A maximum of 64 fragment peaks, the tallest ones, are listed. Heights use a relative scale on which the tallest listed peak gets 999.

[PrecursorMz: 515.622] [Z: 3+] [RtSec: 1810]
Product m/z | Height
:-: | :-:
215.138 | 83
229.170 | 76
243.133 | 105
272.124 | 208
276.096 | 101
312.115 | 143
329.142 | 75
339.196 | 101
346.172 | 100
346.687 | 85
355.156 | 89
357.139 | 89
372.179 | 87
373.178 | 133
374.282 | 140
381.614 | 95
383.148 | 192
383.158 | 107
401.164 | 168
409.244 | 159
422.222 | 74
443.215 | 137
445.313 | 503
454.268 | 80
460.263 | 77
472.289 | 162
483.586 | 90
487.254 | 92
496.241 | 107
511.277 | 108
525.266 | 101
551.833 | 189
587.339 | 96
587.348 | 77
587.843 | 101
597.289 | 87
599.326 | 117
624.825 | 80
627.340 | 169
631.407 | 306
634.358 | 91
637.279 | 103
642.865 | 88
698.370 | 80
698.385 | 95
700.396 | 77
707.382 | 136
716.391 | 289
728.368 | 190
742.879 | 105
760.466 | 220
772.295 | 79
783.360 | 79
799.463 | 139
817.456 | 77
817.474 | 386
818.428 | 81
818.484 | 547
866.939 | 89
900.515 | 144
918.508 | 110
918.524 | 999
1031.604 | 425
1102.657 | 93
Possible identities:
1. IEEAALTGESVAVKK (prob. 99%)
Share of listed intensity explained: 53%
Cleavages seen: 11 of 14
Protein match: Potassium-transporting ATPase ATP-binding subunit (NEF87_001576, A0ABY6HPD0)
Residues: 182-196
Taxon: Candidatus Lokiarchaeum
Order taken from the database: S10-V11, V13-K15
Fragment ions:
918.52,y9
445.31,y4
1031.60,y10
817.47,y8
631.41,y6
716.39,y14++
760.47,y7
272.12,internal EAA
551.83,y11++
627.34,b6
409.24,y8++
900.52,y9-H2O
374.28,y3
799.46,y8-H2O
443.22,b4
707.38,y14-H2O++
496.24,b5-H2O
243.13,b2
1102.66,y11
642.87,y13-H2O++
372.18,b3
215.14,a2
587.35,y12++

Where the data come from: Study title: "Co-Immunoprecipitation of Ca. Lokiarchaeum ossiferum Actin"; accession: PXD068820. The sample analysed here came from Candidatus Lokiarchaeum ossiferum. Sample conditions: material: formaldehyde-crosslinked cell lysate; treatment: IgG beads (control); extract: immunoprecipitation, on-bead digest. The digest was prepared with trypsin. Recorded on timsTOF HT.